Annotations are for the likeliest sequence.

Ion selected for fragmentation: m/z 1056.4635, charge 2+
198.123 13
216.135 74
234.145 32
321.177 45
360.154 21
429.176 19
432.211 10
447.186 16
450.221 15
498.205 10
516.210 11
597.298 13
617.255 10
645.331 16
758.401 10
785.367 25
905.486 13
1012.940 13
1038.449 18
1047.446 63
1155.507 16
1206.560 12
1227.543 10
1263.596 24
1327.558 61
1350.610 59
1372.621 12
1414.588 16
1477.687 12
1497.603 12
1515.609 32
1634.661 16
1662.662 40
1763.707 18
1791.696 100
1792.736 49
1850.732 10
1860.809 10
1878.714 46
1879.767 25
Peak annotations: 234.145 y2 +KS; 321.177 y3 +S; 450.221 y4 +E; 597.298 y5 +F; 785.367 y7 +ST; 1227.543 y11; 360.154 b3 +(-17.03)-QFT; 447.186 b4 +S; 1155.507 b10; 1327.558 b12 +GD; 1414.588 b13 +S; 216.135 y2-H2O; 432.211 y4-H2O; 1372.621 y12-H2O; 429.176 b4-H2O; 516.210 b5-H2O; 617.255 b6-H2O; 1497.603 b14-H2O; 1047.446 p-H2O++
Plausible peptides:
* (-17.03)-QFTSSTSYNRGDSTFESKS [almost certain]
Modified residues: cyclisation to pyroglutamate on the N-terminus
Elemental formula: C89H130N24O36
Calculated mass: 2110.9080 Da
Mass error: +2.1 ppm
Intensity explained: 47%
Bonds covered: 10 of 18
Species: Homo sapiens
Measured neutral mass: 2110.912 Da
Residues whose order the peaks leave open: Q1-T3, S5-Y8, N9-R10, G11-D12, K18-S19

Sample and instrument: Sample source (organism): Homo sapiens. Recorded for this sample: material: blood serum; clinical group: healthy; extract: endogenous peptides (below 10 kDa ultrafiltrate, C18 desalted). The experiment did not involve protease digestion of the sample. Spectrometer: Q Exactive HF.